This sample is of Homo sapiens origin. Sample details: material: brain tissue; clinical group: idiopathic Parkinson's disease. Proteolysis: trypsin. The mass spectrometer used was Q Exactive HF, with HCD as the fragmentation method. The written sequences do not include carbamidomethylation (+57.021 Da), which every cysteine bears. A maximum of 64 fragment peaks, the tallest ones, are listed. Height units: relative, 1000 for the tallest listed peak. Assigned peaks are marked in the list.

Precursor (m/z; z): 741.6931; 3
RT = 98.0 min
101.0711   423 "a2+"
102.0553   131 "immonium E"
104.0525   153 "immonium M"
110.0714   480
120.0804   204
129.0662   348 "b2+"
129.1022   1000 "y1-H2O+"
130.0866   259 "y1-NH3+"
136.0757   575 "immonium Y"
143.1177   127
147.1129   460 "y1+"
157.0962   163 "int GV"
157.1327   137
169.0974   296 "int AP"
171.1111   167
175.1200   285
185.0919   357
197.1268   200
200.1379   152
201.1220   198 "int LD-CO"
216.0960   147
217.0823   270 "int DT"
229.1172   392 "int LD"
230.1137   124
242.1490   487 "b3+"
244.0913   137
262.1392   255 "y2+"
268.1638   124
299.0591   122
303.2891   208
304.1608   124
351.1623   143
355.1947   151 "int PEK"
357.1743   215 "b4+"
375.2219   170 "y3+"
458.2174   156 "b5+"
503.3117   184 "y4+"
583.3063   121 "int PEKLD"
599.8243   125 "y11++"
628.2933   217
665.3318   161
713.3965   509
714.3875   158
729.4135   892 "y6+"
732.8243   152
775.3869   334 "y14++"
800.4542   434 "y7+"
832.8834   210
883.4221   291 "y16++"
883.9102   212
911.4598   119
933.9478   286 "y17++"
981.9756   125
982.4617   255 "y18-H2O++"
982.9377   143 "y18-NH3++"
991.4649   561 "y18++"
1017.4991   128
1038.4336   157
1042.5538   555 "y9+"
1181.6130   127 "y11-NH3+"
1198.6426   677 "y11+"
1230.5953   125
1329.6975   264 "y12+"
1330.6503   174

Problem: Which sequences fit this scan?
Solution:
1. GALDTTDGYMGVNQAPEKLDK, very high, 99%

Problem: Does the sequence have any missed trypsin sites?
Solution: 1 in total, after K18.

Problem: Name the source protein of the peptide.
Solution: Microtubule-actin cross-linking factor 1, isoforms 1/2/3/4/5 (MACF1, Q9UPN3), residues 3787 to 3807.